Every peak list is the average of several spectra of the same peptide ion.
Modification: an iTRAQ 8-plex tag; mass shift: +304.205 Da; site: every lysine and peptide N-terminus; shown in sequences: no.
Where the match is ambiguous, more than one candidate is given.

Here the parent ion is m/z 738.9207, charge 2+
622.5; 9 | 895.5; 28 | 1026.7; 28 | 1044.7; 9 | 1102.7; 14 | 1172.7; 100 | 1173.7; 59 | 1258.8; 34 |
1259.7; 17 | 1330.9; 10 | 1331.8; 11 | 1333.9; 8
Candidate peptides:
- ASDFGLMK (prob. 0.90)
Modifications: only the fixed ones; Theoretical neutral mass: 1475.8268 Da; Bond coverage: 2 of 7; From protein: Glucose-1-phosphate adenylyltransferase large subunit 1, chloroplastic (ADG2, P55229); Residues: 251-258; Stretches of unproven order: A1-L6
Fragment assignments:
622.5; 9 = ? | 895.5; 28 = b6 | 1026.7; 28 = b7 | 1044.7; 9 = ? | 1102.7; 14 = ? | 1172.7; 100 = ? | 1173.7; 59 = ? | 1258.8; 34 = ? |
1259.7; 17 = ? | 1330.9; 10 = ? | 1331.8; 11 = ? | 1333.9; 8 = ?

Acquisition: The sample material stems from Arabidopsis thaliana. The method of fragmentation was CID. Expect fragment mass errors of up to 0.5 m/z.